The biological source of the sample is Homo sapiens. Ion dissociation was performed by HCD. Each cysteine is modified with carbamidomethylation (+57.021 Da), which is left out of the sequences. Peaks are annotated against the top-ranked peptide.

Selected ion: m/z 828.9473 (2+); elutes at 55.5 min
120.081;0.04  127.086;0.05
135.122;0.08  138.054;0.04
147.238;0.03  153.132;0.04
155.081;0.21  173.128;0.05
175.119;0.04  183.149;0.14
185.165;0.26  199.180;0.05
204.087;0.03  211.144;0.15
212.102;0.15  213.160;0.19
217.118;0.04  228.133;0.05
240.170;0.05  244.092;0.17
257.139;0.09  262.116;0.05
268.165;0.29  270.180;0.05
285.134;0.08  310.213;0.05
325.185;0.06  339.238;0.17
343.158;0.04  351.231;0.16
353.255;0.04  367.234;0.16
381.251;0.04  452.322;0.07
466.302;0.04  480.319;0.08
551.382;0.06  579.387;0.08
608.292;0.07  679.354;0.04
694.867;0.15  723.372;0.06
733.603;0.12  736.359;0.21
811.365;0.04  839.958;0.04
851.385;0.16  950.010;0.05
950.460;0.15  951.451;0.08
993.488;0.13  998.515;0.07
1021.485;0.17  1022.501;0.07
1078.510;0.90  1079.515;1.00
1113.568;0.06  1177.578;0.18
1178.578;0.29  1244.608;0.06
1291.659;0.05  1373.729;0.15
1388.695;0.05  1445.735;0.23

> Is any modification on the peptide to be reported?
No, none to report.

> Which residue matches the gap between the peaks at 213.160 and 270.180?
They sit 57.020 apart, and that matches glycine (G) (residue mass 57.021).

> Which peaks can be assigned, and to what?
175.119 -> y1 +R | 608.292 -> y6 | 736.359 -> y7 +Q | 851.385 -> y8 +D | 950.460 -> y9 +V | 1021.485 -> y10 +A | 1078.510 -> y11 +G | 1177.578 -> y12 +V | 213.160 -> b2 +VL | 270.180 -> b3 +G | 367.234 -> b4 +P | 480.319 -> b5 +L | 579.387 -> b6 +V | 185.165 -> a2 | 339.238 -> a4 | 452.322 -> a5 | 228.133 -> int. VGA | 268.165 -> int. LGP | 310.213 -> int. PLV | 343.158 -> int. VDQ | 381.251 -> int. LGPL | 1079.515 -> y11 M+1

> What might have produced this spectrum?
VLGPLVGAVDQGTSSTR
Confidence in the match: high